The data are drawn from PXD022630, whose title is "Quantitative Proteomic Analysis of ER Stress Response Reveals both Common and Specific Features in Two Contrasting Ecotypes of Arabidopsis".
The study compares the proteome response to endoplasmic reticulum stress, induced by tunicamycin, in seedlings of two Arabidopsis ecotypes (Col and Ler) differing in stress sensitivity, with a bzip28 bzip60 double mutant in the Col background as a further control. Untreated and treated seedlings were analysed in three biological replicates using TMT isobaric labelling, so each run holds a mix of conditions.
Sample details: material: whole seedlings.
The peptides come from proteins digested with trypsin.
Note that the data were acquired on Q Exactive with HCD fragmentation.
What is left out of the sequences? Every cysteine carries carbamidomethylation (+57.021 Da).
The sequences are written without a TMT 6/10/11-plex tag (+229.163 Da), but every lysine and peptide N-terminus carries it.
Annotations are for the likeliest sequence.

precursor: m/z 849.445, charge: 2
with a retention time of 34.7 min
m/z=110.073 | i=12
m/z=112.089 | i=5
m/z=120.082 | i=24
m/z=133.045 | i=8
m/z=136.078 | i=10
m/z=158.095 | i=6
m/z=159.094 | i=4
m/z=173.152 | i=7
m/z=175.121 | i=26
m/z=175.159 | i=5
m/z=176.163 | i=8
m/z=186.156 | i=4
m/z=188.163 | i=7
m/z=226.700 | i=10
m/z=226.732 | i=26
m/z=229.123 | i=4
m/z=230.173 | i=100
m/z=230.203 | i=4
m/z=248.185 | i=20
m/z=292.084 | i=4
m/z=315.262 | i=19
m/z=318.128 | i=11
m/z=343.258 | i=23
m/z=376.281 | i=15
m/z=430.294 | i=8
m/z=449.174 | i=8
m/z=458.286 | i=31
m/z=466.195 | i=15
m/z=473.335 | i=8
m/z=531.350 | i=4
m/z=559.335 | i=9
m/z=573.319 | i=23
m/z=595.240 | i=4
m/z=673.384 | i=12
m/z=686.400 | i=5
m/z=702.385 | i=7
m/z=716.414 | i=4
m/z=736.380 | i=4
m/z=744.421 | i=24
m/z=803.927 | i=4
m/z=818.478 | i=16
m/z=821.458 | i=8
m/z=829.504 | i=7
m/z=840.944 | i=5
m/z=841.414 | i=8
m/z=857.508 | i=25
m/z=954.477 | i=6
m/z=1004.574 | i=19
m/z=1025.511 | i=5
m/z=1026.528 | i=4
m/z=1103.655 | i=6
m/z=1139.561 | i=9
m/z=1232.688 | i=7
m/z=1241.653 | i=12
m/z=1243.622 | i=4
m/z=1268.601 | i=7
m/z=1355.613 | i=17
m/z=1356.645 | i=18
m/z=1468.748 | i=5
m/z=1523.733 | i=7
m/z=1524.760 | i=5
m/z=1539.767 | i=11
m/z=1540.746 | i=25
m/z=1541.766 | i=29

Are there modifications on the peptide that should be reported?
No.

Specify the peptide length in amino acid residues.
It has 12 residues.

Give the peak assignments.
175.121: y(1) +R, 466.195: y(3) +MC, 595.240: y(4) +E, 954.477: y(7) +LFV, 1025.511: y(8) +A, 1139.561: y(9) +N, 1268.601: y(10) +E, 1355.613: y(11) +S, 343.258: b(1) +L, 430.294: b(2) +S, 559.335: b(3) +E, 673.384: b(4) +N, 744.421: b(5) +A, 857.508: b(6) +L, 1004.574: b(7) +F, 1103.655: b(8) +V, 1232.688: b(9) +E, 1523.733: b(11) +MC, 158.095: y(1)-NH3, 318.128: y(2)-NH3, 449.174: y(3)-NH3, 315.262: a(1), 531.350: a(3), 829.504: a(6), 840.944: precursor-NH3++, 112.089: R-NH3 immonium, 120.082: F immonium, 133.045: C(cam) immonium, 230.173: tag ion, 1026.528: y(8) 13C, 1524.760: b(11) 13C

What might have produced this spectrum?
LSENALFVEMCR
Posterior probability: 99%
Next best: -

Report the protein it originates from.
Biotin carboxylase, chloroplastic (CAC2, O04983), residues 157 to 168 (shared; other genes: 4).

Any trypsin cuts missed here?
No.

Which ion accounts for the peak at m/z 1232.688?
m/z 1232.688 is b(9): the first 9 residues (LSENALFVE), charge 1+.